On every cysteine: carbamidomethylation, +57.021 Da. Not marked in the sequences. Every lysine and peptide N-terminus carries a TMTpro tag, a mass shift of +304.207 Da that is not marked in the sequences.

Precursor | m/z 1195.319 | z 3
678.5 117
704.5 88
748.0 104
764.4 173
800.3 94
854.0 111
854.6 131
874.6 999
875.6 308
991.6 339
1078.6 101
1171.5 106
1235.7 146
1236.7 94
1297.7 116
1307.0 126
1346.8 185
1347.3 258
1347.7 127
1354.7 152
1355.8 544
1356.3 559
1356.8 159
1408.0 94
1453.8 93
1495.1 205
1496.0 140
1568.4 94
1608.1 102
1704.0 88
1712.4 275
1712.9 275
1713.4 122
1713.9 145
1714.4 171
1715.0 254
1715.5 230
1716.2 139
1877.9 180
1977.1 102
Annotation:
- y3 +LNK, 678.5
- y5 +PV, 874.6
- y6 +K, 1307.0
- y7 +T, 1408.0
- y7²⁺, 704.5
- y8 +S, 1495.1
- y8²⁺, 748.0
- y9 +L, 1608.1
- y10²⁺ +V, 854.0
- b4, 764.4
- b6 +NI, 991.6
- b7 +S, 1078.6
- b9 +FE, 1354.7
- b11²⁺ +NM, 800.3
- b13 +YD, 1877.9
- b14 +V, 1977.1
- b18²⁺, 1355.8
- b20²⁺ +PV, 1453.8
- b18-H2O²⁺, 1346.8
- y5+i, 875.6
- y8+i, 1496.0
Peptide: TTQENISFENMYDVLSTKPVLNK
ID confidence: 99%
Modified residues: only the fixed ones
Chemical formula: C141[13C]21H262N32[15N]6O49S
Intensity explained: 56%
Bond coverage: 12 of 22
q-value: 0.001
Taxon: Macaca mulatta
Precursor neutral mass: 3582.935 Da
Order not fixed by the main ion series: T1-E4, N5-I6, F8-E9, N10-M11, Y12-D13, P19-V20, L21-K23

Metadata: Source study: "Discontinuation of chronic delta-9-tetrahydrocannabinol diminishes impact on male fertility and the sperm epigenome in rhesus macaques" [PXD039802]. The sample originates from Macaca mulatta. Sample conditions: run type: fraction series; material: seminal fluid; mixed conditions: pre-THC, moderate THC, heavy THC and post-discontinuation samples plus pooled reference. Digestion of the proteins employed trypsin. For these measurements the instrument was Orbitrap Fusion. Low-resolution MS/MS; allow 0.5 m/z on fragment masses.